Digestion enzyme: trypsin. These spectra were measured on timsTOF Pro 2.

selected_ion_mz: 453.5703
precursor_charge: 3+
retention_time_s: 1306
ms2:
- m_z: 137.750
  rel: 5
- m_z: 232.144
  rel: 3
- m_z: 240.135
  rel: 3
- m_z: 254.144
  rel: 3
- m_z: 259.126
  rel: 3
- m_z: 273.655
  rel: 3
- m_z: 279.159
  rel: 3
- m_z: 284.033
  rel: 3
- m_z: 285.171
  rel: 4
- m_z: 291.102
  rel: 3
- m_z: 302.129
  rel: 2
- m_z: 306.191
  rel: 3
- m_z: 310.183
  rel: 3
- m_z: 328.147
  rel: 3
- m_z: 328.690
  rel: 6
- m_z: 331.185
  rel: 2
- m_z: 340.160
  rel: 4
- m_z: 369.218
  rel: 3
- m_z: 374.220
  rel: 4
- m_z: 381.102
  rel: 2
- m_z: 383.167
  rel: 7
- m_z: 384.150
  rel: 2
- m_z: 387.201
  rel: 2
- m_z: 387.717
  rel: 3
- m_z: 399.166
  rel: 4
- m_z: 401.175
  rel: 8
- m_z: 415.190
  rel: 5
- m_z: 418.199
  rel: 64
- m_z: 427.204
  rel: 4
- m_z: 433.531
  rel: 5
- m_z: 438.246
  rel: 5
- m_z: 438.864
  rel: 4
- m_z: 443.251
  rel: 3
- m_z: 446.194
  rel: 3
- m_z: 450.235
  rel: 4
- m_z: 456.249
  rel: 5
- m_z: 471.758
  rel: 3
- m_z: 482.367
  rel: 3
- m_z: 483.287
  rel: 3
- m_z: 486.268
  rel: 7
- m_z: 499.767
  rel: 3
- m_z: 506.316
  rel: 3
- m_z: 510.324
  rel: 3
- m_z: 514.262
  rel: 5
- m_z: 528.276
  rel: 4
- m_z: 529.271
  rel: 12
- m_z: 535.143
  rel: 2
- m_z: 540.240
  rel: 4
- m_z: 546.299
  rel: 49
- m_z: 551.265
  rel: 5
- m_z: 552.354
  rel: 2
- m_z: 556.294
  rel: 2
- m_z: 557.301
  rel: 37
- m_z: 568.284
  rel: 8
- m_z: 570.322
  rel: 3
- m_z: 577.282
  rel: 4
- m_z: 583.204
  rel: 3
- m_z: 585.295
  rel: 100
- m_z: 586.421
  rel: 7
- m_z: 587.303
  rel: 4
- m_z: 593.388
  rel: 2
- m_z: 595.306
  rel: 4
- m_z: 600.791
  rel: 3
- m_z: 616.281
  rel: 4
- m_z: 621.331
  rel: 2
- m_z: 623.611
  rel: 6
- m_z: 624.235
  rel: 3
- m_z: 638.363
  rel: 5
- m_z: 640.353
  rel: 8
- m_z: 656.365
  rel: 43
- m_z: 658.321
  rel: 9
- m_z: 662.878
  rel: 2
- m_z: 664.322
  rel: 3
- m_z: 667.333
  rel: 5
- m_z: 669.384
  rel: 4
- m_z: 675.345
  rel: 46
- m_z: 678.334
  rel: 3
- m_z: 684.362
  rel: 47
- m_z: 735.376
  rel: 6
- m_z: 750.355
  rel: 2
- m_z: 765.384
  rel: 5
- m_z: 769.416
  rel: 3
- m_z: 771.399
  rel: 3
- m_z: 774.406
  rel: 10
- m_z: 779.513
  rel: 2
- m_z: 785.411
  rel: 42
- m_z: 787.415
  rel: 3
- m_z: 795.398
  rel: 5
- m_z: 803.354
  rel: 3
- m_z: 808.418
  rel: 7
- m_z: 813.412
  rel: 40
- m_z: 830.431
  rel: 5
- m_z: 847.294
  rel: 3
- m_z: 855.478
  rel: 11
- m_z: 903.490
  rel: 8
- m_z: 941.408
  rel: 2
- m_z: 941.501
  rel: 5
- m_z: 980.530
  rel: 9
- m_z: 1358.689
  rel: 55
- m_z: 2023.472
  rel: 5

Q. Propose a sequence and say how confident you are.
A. GLREEVEKGEGR
Assignment confidence: confident

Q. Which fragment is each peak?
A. y2 = 232.14 | y4 = 418.20 | y5 = 546.30 | y5++ = 273.66 | y6 = 675.35 | y7 = 774.41 | b4 = 456.25 | b5 = 585.30 | b6 = 684.36 | b7 = 813.41 | b8 = 941.50 | b9++ = 499.77 | y4-NH3 = 401.18 | y5-NH3 = 529.27 | y6-NH3 = 658.32 | b3-NH3 = 310.18 | b4-H2O = 438.25 | b6-NH3 = 667.33 | b7-H2O = 795.40 | b9-H2O = 980.53 | a5 = 557.30 | a7 = 785.41 | internal REE = 415.19 | internal REEV = 514.26 | internal LREE = 528.28

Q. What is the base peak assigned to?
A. m/z 585.295 represents b5, namely the first 5 residues (GLREE), charge 1+.

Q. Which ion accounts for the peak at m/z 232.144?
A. The identity of the m/z 232.144 peak is y2: the last 2 residues (GR), charge 1+.

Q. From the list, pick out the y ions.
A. y2, y4, y5, y6 and y7.